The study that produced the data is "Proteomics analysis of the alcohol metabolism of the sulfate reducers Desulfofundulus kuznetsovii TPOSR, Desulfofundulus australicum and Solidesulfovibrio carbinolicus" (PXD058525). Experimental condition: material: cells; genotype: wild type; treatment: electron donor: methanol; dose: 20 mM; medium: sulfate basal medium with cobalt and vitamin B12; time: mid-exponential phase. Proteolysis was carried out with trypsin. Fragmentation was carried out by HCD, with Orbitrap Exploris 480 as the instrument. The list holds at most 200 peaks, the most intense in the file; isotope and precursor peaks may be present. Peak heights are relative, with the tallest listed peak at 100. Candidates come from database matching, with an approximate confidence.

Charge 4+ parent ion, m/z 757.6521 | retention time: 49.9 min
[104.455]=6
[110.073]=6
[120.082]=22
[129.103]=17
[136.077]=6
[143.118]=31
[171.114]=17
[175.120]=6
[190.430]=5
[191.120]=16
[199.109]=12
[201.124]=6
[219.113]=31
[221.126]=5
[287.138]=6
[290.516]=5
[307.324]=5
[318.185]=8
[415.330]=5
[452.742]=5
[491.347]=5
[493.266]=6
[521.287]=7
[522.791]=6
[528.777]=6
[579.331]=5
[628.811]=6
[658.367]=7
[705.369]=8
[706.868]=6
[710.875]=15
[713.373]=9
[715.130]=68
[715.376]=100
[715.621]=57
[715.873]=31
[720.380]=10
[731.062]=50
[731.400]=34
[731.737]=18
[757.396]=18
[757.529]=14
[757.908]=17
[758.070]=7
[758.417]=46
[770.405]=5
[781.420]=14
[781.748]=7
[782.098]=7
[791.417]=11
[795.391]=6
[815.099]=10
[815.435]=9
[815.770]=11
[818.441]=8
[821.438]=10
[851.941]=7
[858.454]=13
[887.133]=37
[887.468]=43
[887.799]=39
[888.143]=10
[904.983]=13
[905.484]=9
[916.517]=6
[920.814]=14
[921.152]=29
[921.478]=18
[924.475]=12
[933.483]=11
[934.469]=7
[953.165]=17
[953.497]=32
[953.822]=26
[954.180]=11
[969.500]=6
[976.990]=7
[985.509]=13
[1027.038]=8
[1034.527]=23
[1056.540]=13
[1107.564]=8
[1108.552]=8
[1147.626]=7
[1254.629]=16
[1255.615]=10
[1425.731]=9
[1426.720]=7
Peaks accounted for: 175.120 y1+, 521.287 y5+, 720.380 y7+, 791.417 y8+, 985.509 y10+, 1056.540 y11+, 528.777 y11++, 770.405 y16++, 904.983 y18++, 781.420 y23+++, 815.099 y24+++, 887.133 y26+++, 920.814 y27+++, 953.165 y28+++, 715.130 y28++++, 171.114 b2+, 818.441 y17-NH3++, 143.118 a2+, 110.073 imm(H), 120.082 imm(F), 136.077 imm(Y), 715.376 y28++++ M+1, 715.621 y28++++ M+2, 715.873 y28++++ M+3, 781.748 y23+++ M+1, 815.435 y24+++ M+1, 815.770 y24+++ M+2, 887.468 y26+++ M+1, 887.799 y26+++ M+2, 905.484 y18++ M+1, 921.152 y27+++ M+1, 953.497 y28+++ M+1
Suggested sequence: GLPTSETYAALDRLAEAIVAGHAAQGFAAR (prob. 0.90)
PTMs: none; Chemical formula: C133H211N39O42; Calculated monoisotopic mass: 3026.5574 Da
Likely also present: AFVETGQLGIFTNAYFLGGHK (3+, m/z 757.40): 219.113 b2+, 318.185 b3+, 658.367 y6+, 821.438 y7+, 1107.564 y10+, 1254.629 y11+